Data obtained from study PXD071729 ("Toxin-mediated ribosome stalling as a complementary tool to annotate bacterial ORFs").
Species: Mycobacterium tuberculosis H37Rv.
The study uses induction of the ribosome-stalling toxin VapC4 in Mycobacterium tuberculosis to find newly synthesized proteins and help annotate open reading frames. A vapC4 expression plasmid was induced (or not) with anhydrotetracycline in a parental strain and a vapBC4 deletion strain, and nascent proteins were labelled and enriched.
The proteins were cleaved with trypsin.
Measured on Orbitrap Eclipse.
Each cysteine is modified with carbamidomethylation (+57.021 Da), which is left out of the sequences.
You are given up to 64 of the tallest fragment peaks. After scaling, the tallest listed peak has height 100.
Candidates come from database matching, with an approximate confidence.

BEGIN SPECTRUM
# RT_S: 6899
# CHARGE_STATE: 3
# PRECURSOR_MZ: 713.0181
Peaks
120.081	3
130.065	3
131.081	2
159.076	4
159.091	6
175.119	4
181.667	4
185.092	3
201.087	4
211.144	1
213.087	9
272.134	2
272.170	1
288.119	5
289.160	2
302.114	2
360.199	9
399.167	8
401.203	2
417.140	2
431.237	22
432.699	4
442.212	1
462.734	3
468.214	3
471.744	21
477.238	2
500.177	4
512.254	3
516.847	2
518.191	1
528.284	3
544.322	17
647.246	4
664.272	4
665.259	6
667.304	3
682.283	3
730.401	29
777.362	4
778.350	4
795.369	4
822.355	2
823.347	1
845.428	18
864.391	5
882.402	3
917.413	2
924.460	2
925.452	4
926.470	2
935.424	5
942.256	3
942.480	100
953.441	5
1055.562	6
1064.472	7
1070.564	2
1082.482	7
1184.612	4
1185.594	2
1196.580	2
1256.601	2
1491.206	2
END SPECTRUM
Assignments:
| m/z | ion |
|---|---|
| 175.119 | y1 |
| 289.160 | y2 |
| 360.199 | y3 |
| 431.237 | y4 |
| 544.322 | y5 |
| 730.401 | y6 |
| 845.428 | y7 |
| 942.480 | y8 |
| 471.744 | y8++ |
| 1055.562 | y9 |
| 528.284 | y9++ |
| 1184.612 | y10 |
| 682.283 | b5 |
| 795.369 | b6 |
| 882.402 | b7 |
| 953.441 | b8 |
| 1082.482 | b9 |
| 272.134 | y2-NH3 |
| 925.452 | y8-NH3 |
| 462.734 | y8-H2O++ |
| 302.114 | b2-NH3 |
| 417.140 | b3-NH3 |
| 518.191 | b4-NH3 |
| 664.272 | b5-H2O |
| 665.259 | b5-NH3 |
| 777.362 | b6-H2O |
| 864.391 | b7-H2O |
| 935.424 | b8-H2O |
| 1064.472 | b9-H2O |
| 131.081 | int. SA-CO |
| 159.076 | int. SA |
| 185.092 | int. PD-CO |
| 201.087 | int. AE |
| 211.144 | int. LP |
| 213.087 | int. PD |
| 288.119 | int. SAE |
| 399.167 | int. PDW |
| 401.203 | int. LSAE |
| 477.238 | int. DTFL |
| 512.254 | int. LPDW |
| 120.081 | imm(F) |
| 159.091 | imm(W) |
Candidates, best first:
1. QW(kyn)DTFLSAELPDWLAANR [fairly confident]
Modifications: oxidation to kynurenine on W2
Precursor error: +2.3 ppm
Bonds covered: 13 of 17
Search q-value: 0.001
From protein: MPT51/MPB51 antigen (mpt51, P9WQN7)
Location: 115-132
Taxon: Mycobacterium tuberculosis
Measured neutral mass: 2136.032 Da
Residues whose order the peaks leave open: Q1-F5